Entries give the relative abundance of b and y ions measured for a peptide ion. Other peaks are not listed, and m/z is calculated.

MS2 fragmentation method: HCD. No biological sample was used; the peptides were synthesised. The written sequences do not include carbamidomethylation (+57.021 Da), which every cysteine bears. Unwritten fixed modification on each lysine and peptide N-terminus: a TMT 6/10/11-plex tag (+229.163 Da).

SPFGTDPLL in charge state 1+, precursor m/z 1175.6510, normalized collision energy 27
317.202 [9] <b1>
342.239 [2] <y3>
561.323 [6] <b3>
618.345 [4] <b4>
719.393 [8] <b5>
834.419 [100] <b6>
859.456 [19] <y8>
931.472 [1] <b7>
1044.556 [9] <b8>

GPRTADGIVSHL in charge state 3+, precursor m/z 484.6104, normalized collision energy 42
132.102 [4] <y1>
269.161 [30] <y2>
270.676 [6] <b3 2+>
287.192 [11] <b1>
321.200 [2] <b4 2+>
356.193 [9] <y3>
356.719 [4] <b5 2+>
414.232 [93] <b6 2+>
442.743 [100] <b7 2+>
455.261 [3] <y4>
499.285 [74] <b8 2+>
548.819 [35] <b9 2+>
583.320 [22] <y11 2+>
592.335 [15] <b10 2+>
625.367 [3] <y6>
811.431 [3] <y8>
827.457 [8] <b6>
884.479 [17] <b7>
997.563 [16] <b8>
1096.631 [1] <b9>

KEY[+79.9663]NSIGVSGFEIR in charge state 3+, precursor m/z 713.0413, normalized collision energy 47
175.119 [100] <y1>
288.203 [95] <y2>
294.218 [9] <b1 2+>
358.739 [32] <b2 2+>
417.246 [7] <y3>
480.254 [8] <b3 2+>
537.275 [34] <b4 2+>
580.791 [22] <b5 2+>
587.428 [12] <b1>
621.336 [14] <y5>
637.333 [7] <b6 2+>
665.844 [27] <b7 2+>
708.367 [24] <y6>
715.378 [4] <b8 2+>
716.471 [5] <b2>
807.436 [9] <y7>
864.457 [31] <y8>
977.541 [9] <y9>
1064.573 [6] <y10>
1073.543 [5] <b4>
1178.616 [5] <y11>

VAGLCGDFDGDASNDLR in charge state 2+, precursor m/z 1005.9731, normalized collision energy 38
175.119 [23] <y1>
288.203 [100] <y2>
329.239 [38] <b1>
400.276 [21] <b2>
403.230 [3] <y3>
457.297 [22] <b3>
517.273 [1] <y4>
570.381 [13] <b4>
604.305 [2] <y5>
675.342 [35] <y6>
730.412 [6] <b5>
787.433 [2] <b6>
847.390 [26] <y8>
902.460 [13] <b7>
962.417 [2] <y9>
1049.529 [2] <b8>
1109.486 [8] <y10>
1164.556 [7] <b9>
1281.534 [2] <y12>
1336.604 [4] <b11>
1441.565 [1] <y13>
1611.670 [1] <y15>
1682.708 [2] <y16>
1723.743 [1] <b15>